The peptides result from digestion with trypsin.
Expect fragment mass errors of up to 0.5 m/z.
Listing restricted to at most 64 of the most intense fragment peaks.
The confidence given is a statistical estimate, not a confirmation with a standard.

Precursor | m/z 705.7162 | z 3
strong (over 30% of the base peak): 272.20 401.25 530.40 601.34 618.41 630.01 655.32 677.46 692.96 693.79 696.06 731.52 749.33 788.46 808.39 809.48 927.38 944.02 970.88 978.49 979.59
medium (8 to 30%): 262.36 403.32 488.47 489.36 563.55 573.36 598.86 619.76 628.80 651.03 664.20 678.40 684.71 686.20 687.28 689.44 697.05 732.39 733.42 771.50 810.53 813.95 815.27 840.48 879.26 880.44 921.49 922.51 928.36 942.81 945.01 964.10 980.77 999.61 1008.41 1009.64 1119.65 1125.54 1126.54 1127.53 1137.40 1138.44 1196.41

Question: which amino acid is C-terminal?
Residue: arginine (R).

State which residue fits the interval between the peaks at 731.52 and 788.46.
Between the peaks lies a gap of 56.94, matching glycine (G), for which the residue mass is 57.02.

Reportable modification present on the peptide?
None to report.

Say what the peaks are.
262.36 is y2 +SR; 489.36 is y4 +NI; 618.41 is y5 +E; 731.52 is y6 +I; 788.46 is y7 +G; 651.03 is y12^2+; 964.10 is y18^2+; 573.36 is b6; 999.61 is b10; 1127.53 is b11 +Q; 692.96 is b14^2+ +SLG; 749.33 is b15^2+ +I; 813.95 is b16^2+ +E; 927.38 is b18^2+ +NI; 970.88 is b19^2+ +S; 771.50 is y7-NH3; 598.86 is b12-H2O^2+; 732.39 is y6 M+1

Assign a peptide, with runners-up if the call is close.
STAAELLELAQSLGIENISR (prob. 99%)

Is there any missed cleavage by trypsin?
No, none.

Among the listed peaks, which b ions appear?
b6, b10, b11, b14, b15, b16, b18 and b19.